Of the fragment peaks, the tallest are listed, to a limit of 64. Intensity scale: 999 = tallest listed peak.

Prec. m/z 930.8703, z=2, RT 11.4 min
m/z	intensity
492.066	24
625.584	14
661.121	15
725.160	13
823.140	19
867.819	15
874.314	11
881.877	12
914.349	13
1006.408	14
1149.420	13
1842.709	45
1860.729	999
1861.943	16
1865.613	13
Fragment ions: 874.31 is y14 2+, 881.88 is p-H3PO4 2+, 1860.73 is p
Sequence: IHTGEKPY[Phospho]EC[Carbamidomethyl]SDC[Carbamidomethyl]GK (30%); IHTGEKPYEC[Carbamidomethyl]S[Phospho]DC[Carbamidomethyl]GK (20%); anything else (50%)
The site of the modification is ambiguous.

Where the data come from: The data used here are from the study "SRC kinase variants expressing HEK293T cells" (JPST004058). The sample comes from Homo sapiens. Experimental condition: strain: HEK293T; material: cell lysate; extract: TiO2 phosphopeptide enrichment. For digestion, trypsin was used.